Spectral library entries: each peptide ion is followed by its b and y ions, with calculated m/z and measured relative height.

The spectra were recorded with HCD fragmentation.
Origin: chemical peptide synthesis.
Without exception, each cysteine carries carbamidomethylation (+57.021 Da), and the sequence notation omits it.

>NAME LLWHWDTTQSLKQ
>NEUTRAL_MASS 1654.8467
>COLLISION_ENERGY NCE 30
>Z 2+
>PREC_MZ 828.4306
# MZ	RelativeIntensity	annotation
147.076	265	y1
227.175	176	b2
275.171	999	y2
388.255	136	y3
413.255	80	b3
475.287	197	y4
476.737	8	b7(2+)
527.261	22	b8(2+)
550.314	414	b4
591.291	72	b9(2+)
603.346	53	y5
622.307	667	y10(2+)
634.807	134	b10(2+)
691.349	17	b11(2+)
704.394	80	y6
715.347	539	y11(2+)
736.393	239	b5
755.396	35	b12(2+)
771.889	119	y12(2+)
805.441	157	y7
851.420	189	b6
920.468	273	y8
952.468	142	b7
1053.515	111	b8
1106.548	622	y9
1181.574	168	b9
1243.607	313	y10
1268.606	261	b10
1381.690	225	b11
1429.686	85	y11
1509.785	33	b12

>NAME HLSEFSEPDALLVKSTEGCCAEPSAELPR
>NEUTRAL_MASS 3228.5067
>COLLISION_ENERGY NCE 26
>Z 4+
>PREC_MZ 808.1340
# MZ	RelativeIntensity	annotation
175.119	42	y1
251.150	84	b2
272.172	74	y2
385.214	450	y7(2+)
385.256	32	y3
449.735	16	y8(2+)
514.298	47	y4
585.336	52	y5
613.788	56	b11(2+)
614.293	55	b5
647.658	14	b18(3+)
670.330	93	b12(2+)
672.367	77	y6
706.350	19	y19(3+)
719.864	38	b13(2+)
769.420	999	y7
896.404	21	y16(2+)
898.463	125	y8
942.473	59	b17(2+)
969.500	57	y9
970.984	32	b18(2+)
1002.480	37	y18(2+)
1050.999	46	b19(2+)
1131.014	29	b20(2+)
1166.533	28	b21(2+)
1226.569	38	b11
1231.054	53	b22(2+)
1339.653	36	b12
1438.721	49	b13

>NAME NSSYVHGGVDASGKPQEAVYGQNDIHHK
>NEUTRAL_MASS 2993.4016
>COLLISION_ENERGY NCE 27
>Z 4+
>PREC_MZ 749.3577
# MZ	RelativeIntensity	annotation
147.113	144	y1
202.082	453	b2
267.661	75	y4(2+)
284.172	330	y2
289.114	89	b3
382.196	68	y6(2+)
421.231	191	y3
446.225	84	y7(2+)
452.178	144	b4
474.736	285	y8(2+)
486.232	49	b15(3+)
534.315	148	y4
544.244	54	b11(2+)
545.934	186	y14(3+)
551.246	112	b5
556.268	511	y9(2+)
595.611	87	b18(3+)
605.802	109	y10(2+)
628.634	53	b19(3+)
636.650	74	y17(3+)
649.342	147	y5
660.329	546	y18(3+)
680.318	136	b14(2+)
688.305	221	b6
750.701	58	y21(3+)
763.385	371	y6
769.709	347	y22(3+)
792.874	116	b16(2+)
815.395	957	y23(3+)
818.397	999	y14(2+)
848.418	307	y24(3+)
857.395	173	b17(2+)
891.443	186	y7
892.914	491	b18(2+)
901.416	77	b9
902.772	182	y25(3+)
904.420	214	b26(3+)
910.956	139	y16(2+)
931.783	608	y26(3+)
942.448	741	b19(2+)
948.465	582	y8
950.106	99	b27(3+)
954.472	105	y17(2+)
960.794	230	y27(3+)
1016.443	270	b10
1023.979	202	b20(2+)
1047.504	55	y19(2+)
1052.490	106	b21(2+)
1087.480	132	b11
1111.528	380	y9
1154.059	90	y22(2+)
1174.512	136	b12
1231.534	244	b13
1359.629	59	b14

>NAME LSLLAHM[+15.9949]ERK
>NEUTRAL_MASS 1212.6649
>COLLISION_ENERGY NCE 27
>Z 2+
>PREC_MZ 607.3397
# MZ	RelativeIntensity	annotation
147.113	295	y1
201.123	121	b2
303.214	259	y2
314.207	543	b3
427.292	197	b4
432.257	121	y3
450.740	383	y7(2+)
498.329	128	b5
507.282	638	y8(2+)
534.287	310	b9(2+)
550.798	608	y9(2+)
579.292	380	y4
635.388	155	b6
716.351	699	y5
787.388	999	y6
900.472	415	y7
1013.556	136	y8

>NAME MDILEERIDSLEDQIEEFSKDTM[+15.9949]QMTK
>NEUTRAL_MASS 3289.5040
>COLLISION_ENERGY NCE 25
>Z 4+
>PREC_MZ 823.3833
# MZ	RelativeIntensity	annotation
147.113	39	y1
247.075	413	b2
248.160	25	y2
360.159	348	b3
444.218	26	b7(2+)
473.243	82	b4
500.760	190	b8(2+)
558.274	27	b9(2+)
696.987	25	y17(3+)
722.853	34	b12(2+)
745.829	136	y12(2+)
802.371	182	y13(2+)
844.396	90	b14(2+)
854.068	73	y21(3+)
866.400	85	y14(2+)
870.370	34	y7
887.429	43	b7
897.083	310	y22(3+)
923.914	256	y15(2+)
940.097	891	y23(3+)
977.791	999	y24(3+)
988.435	278	y16(2+)
1000.513	153	b8
1015.486	735	y25(3+)
1044.977	43	y17(2+)
1053.828	710	y26(3+)
1088.493	119	y18(2+)
1146.006	119	y19(2+)
1147.031	81	b19(2+)
1202.548	45	y20(2+)
1202.572	45	b10
1315.656	34	b11

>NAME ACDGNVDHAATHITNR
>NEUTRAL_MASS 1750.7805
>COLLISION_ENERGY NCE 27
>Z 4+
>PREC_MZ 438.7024
# MZ	RelativeIntensity	annotation
175.119	91	y1
232.075	190	b2
252.150	44	y4(2+)
320.680	143	y5(2+)
340.849	42	y9(3+)
371.204	54	y6(2+)
379.192	32	y10(3+)
390.210	331	y3
406.722	63	y7(2+)
412.214	40	y11(3+)
442.241	105	y8(2+)
450.229	121	y12(3+)
469.236	423	y13(3+)
503.294	311	y4
507.578	999	y14(3+)
510.770	279	y9(2+)
560.922	320	y15(3+)
568.284	390	y10(2+)
617.818	172	y11(2+)
640.353	96	y5
674.839	102	y12(2+)
703.350	200	y13(2+)
741.400	37	y6
760.864	49	y14(2+)
812.437	65	y7
883.474	65	y8

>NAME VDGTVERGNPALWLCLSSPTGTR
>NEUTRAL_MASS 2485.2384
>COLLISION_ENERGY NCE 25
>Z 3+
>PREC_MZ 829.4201
# MZ	RelativeIntensity	annotation
489.737	249	y9(2+)
531.289	636	y5
546.279	123	y10(2+)
548.773	195	b11(2+)
605.315	195	b12(2+)
618.321	621	y6
639.319	175	y11(2+)
698.354	689	b13(2+)
705.353	801	y7
754.896	497	b14(2+)
818.437	508	y8
834.912	211	b15(2+)
891.454	115	b16(2+)
928.448	131	b9
934.970	135	b17(2+)
978.467	999	y9
978.486	999	b18(2+)
1091.551	278	y10
1096.538	257	b11
1209.622	690	b12
1277.631	271	y11
1395.702	121	b13
1508.786	110	b14

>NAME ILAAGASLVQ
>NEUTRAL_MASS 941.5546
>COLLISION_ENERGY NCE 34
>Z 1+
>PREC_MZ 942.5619
# MZ	RelativeIntensity	annotation
147.076	514	y1
227.175	853	b2
246.145	656	y2
298.213	999	b3
359.229	46	y3
369.250	311	b4
446.261	50	y4
497.308	347	b6
517.298	11	y5
574.320	14	y6
584.340	450	b7
645.357	14	y7
697.424	77	b8
796.493	11	b9

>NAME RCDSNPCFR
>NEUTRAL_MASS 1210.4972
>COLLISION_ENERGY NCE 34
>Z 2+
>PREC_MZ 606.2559
# MZ	RelativeIntensity	annotation
175.119	657	y1
317.139	63	b2
322.187	86	y2
365.650	149	b6(2+)
432.166	768	b3
482.218	17	y3
519.198	81	b4
519.200	81	b8(2+)
579.271	347	y4
633.241	999	b5
693.314	106	y5
780.346	861	y6
890.324	262	b7
895.373	282	y7
1037.393	172	b8
1055.403	465	y8